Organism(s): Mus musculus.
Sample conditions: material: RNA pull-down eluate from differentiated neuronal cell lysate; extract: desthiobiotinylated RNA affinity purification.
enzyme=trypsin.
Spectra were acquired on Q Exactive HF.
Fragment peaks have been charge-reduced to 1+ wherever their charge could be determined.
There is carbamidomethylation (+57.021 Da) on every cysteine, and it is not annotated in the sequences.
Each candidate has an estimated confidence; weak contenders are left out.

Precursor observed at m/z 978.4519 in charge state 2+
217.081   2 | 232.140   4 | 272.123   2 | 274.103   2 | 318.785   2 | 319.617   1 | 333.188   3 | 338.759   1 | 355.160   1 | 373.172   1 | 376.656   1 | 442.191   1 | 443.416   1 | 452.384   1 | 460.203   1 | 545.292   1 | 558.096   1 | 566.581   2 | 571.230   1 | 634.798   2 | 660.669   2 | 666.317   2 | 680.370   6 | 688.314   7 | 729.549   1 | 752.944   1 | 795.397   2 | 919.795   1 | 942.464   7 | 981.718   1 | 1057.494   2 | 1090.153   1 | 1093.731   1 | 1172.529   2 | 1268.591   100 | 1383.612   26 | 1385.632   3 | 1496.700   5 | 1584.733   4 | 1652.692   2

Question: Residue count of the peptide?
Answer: Peptide length = 18 residues.

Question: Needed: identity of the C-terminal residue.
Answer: R, arginine.

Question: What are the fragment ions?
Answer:
internal DT 217.081
y2+ 232.140
b3+ 272.123
internal GDT 274.103
y3+ 333.188
b4-H2O+ 355.160
b4+ 373.172
b5-H2O+ 442.191
b5+ 460.203
y11++ 634.798
y6+ 680.370
b7+ 688.314
y7+ 795.397
y8+ 942.464
y9+ 1057.494
y11+ 1268.591
y12+ 1383.612
y13+ 1496.700

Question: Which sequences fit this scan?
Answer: VGDTSLDPNDFDFTVTGR, 0.99

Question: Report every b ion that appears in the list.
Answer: b3, b4, b5 and b7.

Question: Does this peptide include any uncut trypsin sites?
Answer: Missed sites: 0.

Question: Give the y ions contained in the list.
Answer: y2, y3, y6, y7, y8, y9, y11, y12 and y13.

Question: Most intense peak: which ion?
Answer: It is y11+ at m/z 1268.591: the last 11 residues (PNDFDFTVTGR), charge 1+.